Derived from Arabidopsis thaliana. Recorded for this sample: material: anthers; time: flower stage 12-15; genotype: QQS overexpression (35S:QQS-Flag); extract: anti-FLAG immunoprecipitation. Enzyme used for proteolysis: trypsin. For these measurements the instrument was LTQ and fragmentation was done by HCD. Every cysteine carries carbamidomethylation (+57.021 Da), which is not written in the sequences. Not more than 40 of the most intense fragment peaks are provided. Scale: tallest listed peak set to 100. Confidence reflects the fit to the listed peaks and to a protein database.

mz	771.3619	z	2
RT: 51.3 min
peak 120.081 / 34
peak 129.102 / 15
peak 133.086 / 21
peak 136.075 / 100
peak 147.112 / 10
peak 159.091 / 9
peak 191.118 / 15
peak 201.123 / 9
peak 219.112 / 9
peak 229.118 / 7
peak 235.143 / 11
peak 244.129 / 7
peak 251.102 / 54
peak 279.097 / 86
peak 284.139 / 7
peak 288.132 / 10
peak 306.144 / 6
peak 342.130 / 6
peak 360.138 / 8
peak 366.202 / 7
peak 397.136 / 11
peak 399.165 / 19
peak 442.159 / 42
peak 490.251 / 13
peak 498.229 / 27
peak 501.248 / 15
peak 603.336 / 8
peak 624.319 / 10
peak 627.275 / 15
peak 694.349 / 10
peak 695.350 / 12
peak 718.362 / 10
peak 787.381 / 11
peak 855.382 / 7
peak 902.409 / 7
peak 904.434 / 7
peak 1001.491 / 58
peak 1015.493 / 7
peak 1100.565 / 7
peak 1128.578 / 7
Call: DYYVPWDIDLDK (confidence 0.99)
Monoisotopic mass: 1540.7086 Da
Precursor mass error: +0.4 ppm
Explained intensity: 68%
Bond coverage: 8 of 11
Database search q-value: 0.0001
Annotated peaks: y1-H2O 129.102, Y immonium 136.075, y1 147.112, W immonium 159.091, internal DI-CO 201.123, internal DI 229.118, y2-H2O 244.129, a2 251.102, b2 279.097, internal PW 284.139, internal PWD 399.165, b3 442.159, y4 490.251, y8 2+ 501.248, y5 603.336, internal PWDID 627.275, y6 718.362, y7 904.434, y8 1001.491, y9 1100.565